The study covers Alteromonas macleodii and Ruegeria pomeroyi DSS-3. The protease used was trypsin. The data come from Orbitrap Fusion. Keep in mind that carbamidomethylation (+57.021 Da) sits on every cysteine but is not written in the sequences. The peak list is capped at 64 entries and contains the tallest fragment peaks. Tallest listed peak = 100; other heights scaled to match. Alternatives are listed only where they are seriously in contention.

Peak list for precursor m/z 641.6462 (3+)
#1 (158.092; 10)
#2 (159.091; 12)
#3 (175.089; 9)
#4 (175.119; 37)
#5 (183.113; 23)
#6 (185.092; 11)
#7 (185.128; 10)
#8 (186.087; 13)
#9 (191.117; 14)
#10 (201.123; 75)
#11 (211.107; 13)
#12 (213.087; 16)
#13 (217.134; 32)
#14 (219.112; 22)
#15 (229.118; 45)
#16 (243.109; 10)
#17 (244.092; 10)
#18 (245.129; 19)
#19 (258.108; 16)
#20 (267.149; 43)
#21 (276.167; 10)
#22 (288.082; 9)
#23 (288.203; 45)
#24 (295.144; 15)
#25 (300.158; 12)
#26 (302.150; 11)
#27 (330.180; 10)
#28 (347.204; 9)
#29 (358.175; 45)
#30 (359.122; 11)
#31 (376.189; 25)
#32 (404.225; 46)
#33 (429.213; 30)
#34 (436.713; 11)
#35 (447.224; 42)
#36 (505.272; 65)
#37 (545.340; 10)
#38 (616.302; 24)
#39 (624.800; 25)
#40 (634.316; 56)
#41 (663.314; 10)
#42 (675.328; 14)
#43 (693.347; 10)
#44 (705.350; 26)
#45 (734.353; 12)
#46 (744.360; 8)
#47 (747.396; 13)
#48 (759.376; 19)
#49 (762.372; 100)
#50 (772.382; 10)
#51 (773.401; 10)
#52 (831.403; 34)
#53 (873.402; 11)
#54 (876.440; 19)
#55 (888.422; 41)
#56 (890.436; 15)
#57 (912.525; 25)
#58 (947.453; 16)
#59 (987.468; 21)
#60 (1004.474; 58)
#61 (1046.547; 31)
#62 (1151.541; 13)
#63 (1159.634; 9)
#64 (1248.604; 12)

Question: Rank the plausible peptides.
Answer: EVFALDPFGGQGAETGATR
Match probability: 99%

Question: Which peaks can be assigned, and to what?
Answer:
158.092 → y(1)-NH3
175.119 → y(1)
185.092 → DP-CO internal
185.128 → AL internal
186.087 → GQ internal
191.117 → FA-CO internal
201.123 → a(2)
211.107 → b(2)-H2O
213.087 → DP internal
217.134 → PF-CO internal
219.112 → FA internal
229.118 → b(2)
243.109 → GGQ internal
245.129 → PF internal
258.108 → GAE internal
276.167 → y(2)
302.150 → PFG internal
330.180 → y(3)-NH3
347.204 → y(3)
358.175 → b(3)-H2O
376.189 → b(3)
404.225 → y(4)
429.213 → b(4)-H2O
436.713 → y(9)-H2O++
447.224 → b(4)
505.272 → y(5)
616.302 → y(6)-H2O
624.800 → y(13)++
634.316 → y(6)
675.328 → b(6)
705.350 → y(7)
744.360 → y(8)-H2O
762.372 → y(8)
772.382 → b(7)
873.402 → y(9)-NH3
890.436 → y(9)
947.453 → y(10)
1004.474 → y(11)
1151.541 → y(12)
1248.604 → y(13)
Looks chimeric with: MAASYAELTVGPAMEDLR/3 at m/z 642.31, with y(2) 288.203, y(5) 663.314, y(6) 734.353, y(7) 831.403, y(8) 888.422